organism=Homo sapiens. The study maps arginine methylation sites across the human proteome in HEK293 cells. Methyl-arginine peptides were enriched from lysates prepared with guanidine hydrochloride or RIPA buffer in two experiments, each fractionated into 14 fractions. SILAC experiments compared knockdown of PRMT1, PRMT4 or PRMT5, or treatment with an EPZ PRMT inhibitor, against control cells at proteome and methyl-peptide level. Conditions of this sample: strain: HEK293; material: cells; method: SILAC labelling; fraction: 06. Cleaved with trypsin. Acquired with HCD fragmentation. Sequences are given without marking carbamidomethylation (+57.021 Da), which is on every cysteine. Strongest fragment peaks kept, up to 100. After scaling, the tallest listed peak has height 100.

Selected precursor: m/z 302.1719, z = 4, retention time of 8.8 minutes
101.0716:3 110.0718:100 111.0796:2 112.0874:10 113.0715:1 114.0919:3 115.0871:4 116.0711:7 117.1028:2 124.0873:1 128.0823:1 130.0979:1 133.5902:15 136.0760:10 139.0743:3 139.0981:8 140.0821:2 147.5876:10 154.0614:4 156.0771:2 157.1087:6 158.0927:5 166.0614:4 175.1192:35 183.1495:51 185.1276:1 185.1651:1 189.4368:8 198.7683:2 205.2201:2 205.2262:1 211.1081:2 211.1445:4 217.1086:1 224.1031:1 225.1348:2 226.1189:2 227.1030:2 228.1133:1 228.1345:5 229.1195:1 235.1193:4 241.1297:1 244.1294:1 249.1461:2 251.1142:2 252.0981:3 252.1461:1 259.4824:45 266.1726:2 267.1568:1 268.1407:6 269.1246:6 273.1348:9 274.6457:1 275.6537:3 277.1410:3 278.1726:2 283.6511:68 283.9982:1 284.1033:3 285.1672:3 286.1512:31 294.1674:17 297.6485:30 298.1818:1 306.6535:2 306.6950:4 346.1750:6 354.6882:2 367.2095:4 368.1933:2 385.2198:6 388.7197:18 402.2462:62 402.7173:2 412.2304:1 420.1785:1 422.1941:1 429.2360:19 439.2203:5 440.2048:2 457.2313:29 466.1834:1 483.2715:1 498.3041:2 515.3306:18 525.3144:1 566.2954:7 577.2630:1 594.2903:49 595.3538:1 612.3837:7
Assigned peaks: 175.1192 [y1] | 402.2462 [y3] | 515.3306 [y4] | 612.3837 [y5] | 306.6950 [y5²⁺] | 294.1674 [b2] | 147.5876 [b2²⁺] | 457.2313 [b3] | 229.1195 [b3²⁺] | 594.2903 [b4] | 297.6485 [b4²⁺] | 198.7683 [b4³⁺] | 346.1750 [b5²⁺] | 402.7173 [b6²⁺] | 157.1087 [y1-H2O] | 158.0927 [y1-NH3] | 285.1672 [y2-H2O] | 286.1512 [y2-NH3] | 385.2198 [y3-NH3] | 498.3041 [y4-NH3] | 595.3538 [y5-NH3] | 298.1818 [y5-NH3²⁺] | 277.1410 [b2-NH3] | 139.0743 [b2-NH3²⁺] | 439.2203 [b3-H2O] | 440.2048 [b3-NH3] | 577.2630 [b4-NH3] | 266.1726 [a2] | 429.2360 [a3] | 566.2954 [a4] | 183.1495 [internal PI-CO] | 211.1445 [internal PI] | 228.1345 [internal VQ] | 235.1193 [internal HP] | 101.0716 [Q immonium] | 110.0718 [H immonium] | 112.0874 [R-NH3 immonium] | 136.0760 [Y immonium]
Putative peptide: RHYHPIVQR
Estimated probability: 99%
Modifications: none
Formula: C54H84N20O12
Explained intensity: 67%
Bond coverage: 6 of 8
From protein: Nucleolar complex protein 3 homolog (NOC3L, Q8WTT2)
Residues: 698-706
Taxon: Homo sapiens
Neutral mass: 1204.658 Da
Order taken from the database: R1-H2, V7-Q8